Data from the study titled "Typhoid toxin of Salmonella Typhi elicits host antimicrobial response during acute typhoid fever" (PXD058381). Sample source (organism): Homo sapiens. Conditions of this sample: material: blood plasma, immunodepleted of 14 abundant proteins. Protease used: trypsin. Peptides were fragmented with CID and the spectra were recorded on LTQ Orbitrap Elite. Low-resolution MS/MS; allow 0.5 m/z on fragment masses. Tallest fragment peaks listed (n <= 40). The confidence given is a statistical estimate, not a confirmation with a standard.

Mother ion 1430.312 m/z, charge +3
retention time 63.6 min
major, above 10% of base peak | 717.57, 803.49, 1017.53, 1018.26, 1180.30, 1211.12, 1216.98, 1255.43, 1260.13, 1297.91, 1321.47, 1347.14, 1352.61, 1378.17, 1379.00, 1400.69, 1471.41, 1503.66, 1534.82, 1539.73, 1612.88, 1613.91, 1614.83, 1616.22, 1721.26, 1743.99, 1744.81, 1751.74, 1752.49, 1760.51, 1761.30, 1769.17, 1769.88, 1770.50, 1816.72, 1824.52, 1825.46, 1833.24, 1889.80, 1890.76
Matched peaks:
  803.49 y7+
  717.57 y12++
  1017.53 y17++
  1378.17 y23++
  1471.41 y25++
  1539.73 y26++
  1769.17 y30++
  1180.30 y30+++
  1833.24 y31++
  1352.61 y34+++
  1534.82 b13+
  1743.99 b29++
  1760.51 y30-H2O++
  1824.52 y31-H2O++
  1614.83 b14-NH3+
  1889.80 y32++ or b16-NH3+
Candidates:
1. YAYLLQPSQFHGEPC(+57.02)N(+0.98)FSDKEVEDC(+57.02)VTNRPC(+57.02)GSQVR - 50%
2. YAYLLQPSQFHGEPC(+57.02)NFSDKEVEDC(+57.02)VTN(+0.98)RPC(+57.02)GSQVR - 25%
These differ only in where the modification sits.
Measured neutral mass: 4287.914 Da